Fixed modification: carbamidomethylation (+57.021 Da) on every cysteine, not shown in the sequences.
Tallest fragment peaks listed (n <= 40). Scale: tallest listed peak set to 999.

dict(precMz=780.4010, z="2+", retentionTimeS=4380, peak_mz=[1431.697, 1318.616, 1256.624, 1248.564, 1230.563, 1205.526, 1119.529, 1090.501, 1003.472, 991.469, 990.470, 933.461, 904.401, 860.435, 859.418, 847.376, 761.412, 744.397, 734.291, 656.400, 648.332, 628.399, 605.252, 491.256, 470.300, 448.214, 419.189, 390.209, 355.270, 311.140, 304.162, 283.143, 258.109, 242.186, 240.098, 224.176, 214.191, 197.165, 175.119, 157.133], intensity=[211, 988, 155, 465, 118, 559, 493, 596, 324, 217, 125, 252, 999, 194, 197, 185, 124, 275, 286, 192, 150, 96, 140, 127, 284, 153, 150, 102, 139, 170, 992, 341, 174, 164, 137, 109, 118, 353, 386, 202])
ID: KILDSVGIEADDER (prob. 99%)
Chemical formula: C65H110N18O26
Error: +2.3 ppm
Backbone bonds with an ion: 12 of 13
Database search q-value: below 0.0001
Observed mass: 1558.787 Da
Order not fixed by the main ion series: A10-D11
Peak annotations: 904.401 y8+ | 304.162 y2+ | 1318.616 y12+ | 1090.501 y10+ | 1205.526 y11+ | 175.119 y1+ | 1003.472 y9+ | 734.291 y6+ | 470.300 b4+ | 1431.697 y13+ | 656.400 b6+ | 847.376 y7+ | 242.186 b2+ | 419.189 y3+ | 605.252 y5+ | 355.270 b3+ | 214.191 a2+ | 224.176 b2-H2O+ | 628.399 a6+

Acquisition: The origin of the sample is Rattus norvegicus. The sample: strain: Sprague-Dawley; material: liver; treatment: none (standard diet alone); dose: 0 mg/kg body weight; medium: standard diet; time: 12 weeks. The digest was prepared with trypsin. Precursors were fragmented using HCD; instrument: Q Exactive.